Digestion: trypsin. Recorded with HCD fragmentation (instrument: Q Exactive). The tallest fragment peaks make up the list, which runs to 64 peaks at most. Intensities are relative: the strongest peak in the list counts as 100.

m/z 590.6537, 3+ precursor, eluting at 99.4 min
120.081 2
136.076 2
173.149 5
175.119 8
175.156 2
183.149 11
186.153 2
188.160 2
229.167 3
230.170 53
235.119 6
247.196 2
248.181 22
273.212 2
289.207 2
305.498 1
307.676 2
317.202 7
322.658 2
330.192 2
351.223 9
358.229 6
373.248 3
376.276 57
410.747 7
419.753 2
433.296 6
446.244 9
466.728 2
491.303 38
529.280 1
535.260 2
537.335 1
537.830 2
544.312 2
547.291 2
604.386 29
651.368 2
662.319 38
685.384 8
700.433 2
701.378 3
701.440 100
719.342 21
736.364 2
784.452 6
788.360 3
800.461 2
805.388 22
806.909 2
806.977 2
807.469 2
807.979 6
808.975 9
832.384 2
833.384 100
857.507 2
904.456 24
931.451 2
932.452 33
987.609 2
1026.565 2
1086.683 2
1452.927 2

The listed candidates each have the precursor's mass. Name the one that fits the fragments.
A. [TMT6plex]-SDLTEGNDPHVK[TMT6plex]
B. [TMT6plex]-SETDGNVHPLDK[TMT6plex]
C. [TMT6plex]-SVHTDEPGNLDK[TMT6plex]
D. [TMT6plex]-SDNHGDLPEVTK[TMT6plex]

Select B ([TMT6plex]-SETDGNVHPLDK[TMT6plex]). Matched b and y ions: 2 for A, 14 for B, 4 for C and 3 for D.

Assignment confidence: 0.99
Labelled peaks: b6 = 833.384; y4 = 701.440; y1 = 376.276; cleaved tag = 230.170; b4 = 662.319; y2 = 491.303; b7 = 932.452; y3 = 604.386; a7 = 904.456; a6 = 805.388; b5 = 719.342; b2 = 446.244; y4^2 = 351.223; b1 = 317.202; y5-18^2 = 410.747; internal-HP = 235.119; b8^2 = 535.260; b3 = 547.291; y5^2 = 419.753; a1 = 289.207; b3-18 = 529.280